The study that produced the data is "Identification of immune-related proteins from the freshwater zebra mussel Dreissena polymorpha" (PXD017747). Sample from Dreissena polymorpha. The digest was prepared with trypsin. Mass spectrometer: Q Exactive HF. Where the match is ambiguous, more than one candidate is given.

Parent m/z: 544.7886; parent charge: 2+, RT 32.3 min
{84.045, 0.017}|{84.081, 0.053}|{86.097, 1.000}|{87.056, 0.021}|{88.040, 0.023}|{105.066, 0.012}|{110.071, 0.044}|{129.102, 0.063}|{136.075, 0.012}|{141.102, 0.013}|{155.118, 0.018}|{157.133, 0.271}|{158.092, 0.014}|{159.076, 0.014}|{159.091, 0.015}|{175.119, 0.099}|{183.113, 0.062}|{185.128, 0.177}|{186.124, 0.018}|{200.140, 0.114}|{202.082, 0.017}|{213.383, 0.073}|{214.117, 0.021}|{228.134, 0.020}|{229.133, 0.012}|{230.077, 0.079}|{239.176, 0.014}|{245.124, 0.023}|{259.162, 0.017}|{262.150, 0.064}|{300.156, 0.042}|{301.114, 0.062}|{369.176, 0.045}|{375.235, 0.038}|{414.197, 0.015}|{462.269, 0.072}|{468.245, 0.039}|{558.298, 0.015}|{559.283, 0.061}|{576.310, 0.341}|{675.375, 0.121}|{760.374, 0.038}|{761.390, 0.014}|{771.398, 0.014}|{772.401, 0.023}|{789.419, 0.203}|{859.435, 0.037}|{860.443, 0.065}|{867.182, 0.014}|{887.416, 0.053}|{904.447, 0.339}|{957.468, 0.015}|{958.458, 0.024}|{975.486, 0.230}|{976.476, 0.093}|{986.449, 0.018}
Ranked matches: {"IADNVNSLSR": "very high, 99%"}
Modifications: none; Chemical formula: C44H77N15O17; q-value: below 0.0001; From protein: Reticulon-like protein (DPMN_095637, A0A9D4L6V8); Protein's organism: Dreissena polymorpha; Residues whose order the peaks leave open: none
Peak assignments:
{84.045, 0.017} [?]|{84.081, 0.053} [?]|{86.097, 1.000} [immonium L/I]|{87.056, 0.021} [immonium N]|{88.040, 0.023} [immonium D]|{105.066, 0.012} [?]|{110.071, 0.044} [?]|{129.102, 0.063} [?]|{136.075, 0.012} [?]|{141.102, 0.013} [?]|{155.118, 0.018} [?]|{157.133, 0.271} [a2+]|{158.092, 0.014} [y1-NH3+]|{159.076, 0.014} [?]|{159.091, 0.015} [?]|{175.119, 0.099} [y1+]|{183.113, 0.062} [?]|{185.128, 0.177} [b2+]|{186.124, 0.018} [int NV-CO]|{200.140, 0.114} [?]|{202.082, 0.017} [int NS]|{213.383, 0.073} [?]|{214.117, 0.021} [int NV]|{228.134, 0.020} [?]|{229.133, 0.012} [?]|{230.077, 0.079} [int DN]|{239.176, 0.014} [?]|{245.124, 0.023} [y2-NH3+]|{259.162, 0.017} [?]|{262.150, 0.064} [y2+]|{300.156, 0.042} [b3+]|{301.114, 0.062} [int ADN]|{369.176, 0.045} [?]|{375.235, 0.038} [y3+]|{414.197, 0.015} [b4+]|{462.269, 0.072} [y4+]|{468.245, 0.039} [?]|{558.298, 0.015} [y5-H2O+]|{559.283, 0.061} [y5-NH3+]|{576.310, 0.341} [y5+]|{675.375, 0.121} [y6+]|{760.374, 0.038} [?]|{761.390, 0.014} [?]|{771.398, 0.014} [?]|{772.401, 0.023} [y7-NH3+]|{789.419, 0.203} [y7+]|{859.435, 0.037} [?]|{860.443, 0.065} [?]|{867.182, 0.014} [?]|{887.416, 0.053} [y8-NH3+]|{904.447, 0.339} [y8+]|{957.468, 0.015} [y9-H2O+]|{958.458, 0.024} [y9-NH3+]|{975.486, 0.230} [y9+]|{976.476, 0.093} [?]|{986.449, 0.018} [?]